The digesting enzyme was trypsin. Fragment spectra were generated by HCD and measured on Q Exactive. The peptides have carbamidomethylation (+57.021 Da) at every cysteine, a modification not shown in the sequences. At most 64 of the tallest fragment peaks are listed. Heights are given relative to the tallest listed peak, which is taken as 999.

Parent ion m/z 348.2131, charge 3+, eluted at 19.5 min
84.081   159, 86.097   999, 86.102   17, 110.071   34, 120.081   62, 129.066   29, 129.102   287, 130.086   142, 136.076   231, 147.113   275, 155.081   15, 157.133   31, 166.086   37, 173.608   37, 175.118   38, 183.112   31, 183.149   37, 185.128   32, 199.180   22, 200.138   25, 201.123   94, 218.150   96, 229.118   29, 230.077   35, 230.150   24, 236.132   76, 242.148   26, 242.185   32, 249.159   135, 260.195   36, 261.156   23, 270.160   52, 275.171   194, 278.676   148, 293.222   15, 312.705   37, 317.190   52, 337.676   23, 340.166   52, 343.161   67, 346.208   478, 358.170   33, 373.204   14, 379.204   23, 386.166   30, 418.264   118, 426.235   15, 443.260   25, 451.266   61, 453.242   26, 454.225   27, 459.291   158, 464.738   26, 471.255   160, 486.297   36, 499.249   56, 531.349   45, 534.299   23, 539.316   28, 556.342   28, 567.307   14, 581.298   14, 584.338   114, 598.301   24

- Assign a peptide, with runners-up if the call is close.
  KILNDLQAK (prob. 99%)

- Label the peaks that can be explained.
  [(147.113, "y1"), (218.150, "y2"), (346.208, "y3"), (173.608, "y3++"), (459.291, "y4"), (230.150, "y4++"), (242.185, "b2"), (584.338, "b5"), (129.102, "y1-H2O"), (130.086, "y1-NH3"), (200.138, "y2-H2O"), (201.123, "y2-NH3"), (567.307, "b5-NH3"), (556.342, "a5"), (229.118, "int(DL)"), (230.077, "int(ND)"), (242.148, "int(LQ)"), (343.161, "int(LND)"), (84.081, "imm. K-NH3"), (86.097, "imm. L/I")]